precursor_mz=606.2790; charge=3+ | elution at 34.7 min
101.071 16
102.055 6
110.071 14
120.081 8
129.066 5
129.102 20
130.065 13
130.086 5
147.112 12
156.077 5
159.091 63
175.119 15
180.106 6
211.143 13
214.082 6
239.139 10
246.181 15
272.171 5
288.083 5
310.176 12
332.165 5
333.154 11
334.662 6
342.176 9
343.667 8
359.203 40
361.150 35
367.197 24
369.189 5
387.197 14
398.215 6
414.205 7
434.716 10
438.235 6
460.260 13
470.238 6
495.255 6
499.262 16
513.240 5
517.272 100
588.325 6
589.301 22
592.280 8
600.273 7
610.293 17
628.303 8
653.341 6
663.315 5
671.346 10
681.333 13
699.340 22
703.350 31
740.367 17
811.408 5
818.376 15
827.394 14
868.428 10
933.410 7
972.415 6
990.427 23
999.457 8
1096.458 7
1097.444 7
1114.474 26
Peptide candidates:
#1 ETRPGSAQGDDWGTPSR: confident
Modified residues: none; Calculated monoisotopic mass: 1815.8136 Da; Backbone bonds with an ion: 10 of 16; Observed mass: 1815.815 Da; Residues whose order the peaks leave open: E1-R3, P4-S6, G13-T14, P15-S16
Interpreted peaks:
175.119	y(1)
359.203	y(3)
180.106	y(3)++
517.272	y(5)
703.350	y(6)
818.376	y(7)
933.410	y(8)
990.427	y(9)
387.197	b(3)
628.303	b(6)
699.340	b(7)
827.394	b(8)
414.205	b(8)++
999.457	b(10)
1114.474	b(11)
342.176	y(3)-NH3
499.262	y(5)-H2O
343.667	y(6)-NH3++
972.415	y(9)-H2O
369.189	b(3)-H2O
610.293	b(6)-H2O
681.333	b(7)-H2O
1096.458	b(11)-H2O
1097.444	b(11)-NH3
102.055	a(1)
671.346	a(7)
600.273	precursor-H2O+++
288.083	int(GDD)
398.215	int(RPGS)
101.071	imm Q
159.091	imm W

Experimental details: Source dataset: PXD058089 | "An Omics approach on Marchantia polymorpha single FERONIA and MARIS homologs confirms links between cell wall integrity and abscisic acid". The sample under study is from Marchantia polymorpha. Sample conditions: run type: fraction series; material: thallus with rhizoids; pooled conditions: Tak-1, Tak-2, Mpfer-1, Mpmri-1; extract: strong cation exchange fractionation; fraction: SCX fraction 7. Proteins were proteolysed with trypsin. The spectra come from Q Exactive Plus, and fragmentation was by HCD.